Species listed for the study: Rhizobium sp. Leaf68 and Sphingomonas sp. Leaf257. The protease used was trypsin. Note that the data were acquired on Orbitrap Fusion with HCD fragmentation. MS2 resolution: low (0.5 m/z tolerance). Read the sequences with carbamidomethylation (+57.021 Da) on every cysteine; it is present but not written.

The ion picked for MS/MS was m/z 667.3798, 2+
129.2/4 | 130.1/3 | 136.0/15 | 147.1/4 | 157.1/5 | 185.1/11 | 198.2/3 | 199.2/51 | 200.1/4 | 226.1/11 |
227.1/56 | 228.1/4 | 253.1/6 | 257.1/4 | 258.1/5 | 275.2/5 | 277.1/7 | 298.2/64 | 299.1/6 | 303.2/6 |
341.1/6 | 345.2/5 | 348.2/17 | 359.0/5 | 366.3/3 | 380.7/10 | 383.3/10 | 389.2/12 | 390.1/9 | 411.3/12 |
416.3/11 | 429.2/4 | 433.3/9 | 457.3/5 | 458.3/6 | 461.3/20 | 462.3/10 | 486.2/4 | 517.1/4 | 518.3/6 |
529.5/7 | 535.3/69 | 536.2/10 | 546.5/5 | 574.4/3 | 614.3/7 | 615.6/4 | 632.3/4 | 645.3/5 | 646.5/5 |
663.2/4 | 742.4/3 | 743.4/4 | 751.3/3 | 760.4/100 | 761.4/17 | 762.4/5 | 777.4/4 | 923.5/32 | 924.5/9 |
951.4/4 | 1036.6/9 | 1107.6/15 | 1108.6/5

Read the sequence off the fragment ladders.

Precursor at m/z 667.3798 and 2+, hence neutral mass 1332.745 Da.

y-ion series, C-terminus onward, starting at 19.018 (water plus a proton):
y1 147.1: +128.1 = K/Q
y2 275.2: +128.1 = K/Q
y4 535.3: +260.1 = a gap that may be E + M, or F + L/I, or L/I + M(+15.99), or P + Y (this step gives no order)
y6 760.4: +225.1 = a gap that may be K/Q + P (this step gives no order)
y7 923.5: +163.1 = Y
y8 1036.6: +113.1 = L/I
y9 1107.6: +71.0 = A
From the final y ion to the whole peptide (MH+): 226.2 = a gap that may be E + P, or L/I + L/I (this step gives no order)

b ladder, starting at 1.007 for a proton, read from the N-terminus:
b2 227.1: +226.1 = a gap that may be E + P, or L/I + L/I (this step gives no order)
b3 298.2: +71.1 = A
b4 411.3: +113.1 = L/I
b5 574.4: +163.1 = Y

So far the sequence reads [gap 226.1]ALY[gap 225.1][gap 260.1](K/Q)(K/Q), with masses in place of the unread parts. Leu and Ile weigh the same, so both are written L.

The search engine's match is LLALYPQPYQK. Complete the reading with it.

LL accounts for the 226.1 gap (calc. 226.168).
PQ accounts for the 225.1 gap (calc. 225.111).
PY accounts for the 260.1 gap (calc. 260.116).
The peptide's calculated mass is 1332.744 Da.

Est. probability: 99%
Explained peaks: 147.1 y1, 275.2 y2, 535.3 y4, 760.4 y6, 380.7 y6(2+), 923.5 y7, 1036.6 y8, 1107.6 y9, 227.1 b2, 298.2 b3, 411.3 b4, 574.4 b5, 129.2 y1-18, 257.1 y2-18, 258.1 y2-17, 518.3 y4-17, 645.3 y5-18, 742.4 y6-18, 743.4 y6-17, 199.2 a2, 383.3 a4, 136.0 immonium Y, 536.2 y4 isotope, 761.4 y6 isotope, 924.5 y7 isotope, 1108.6 y9 isotope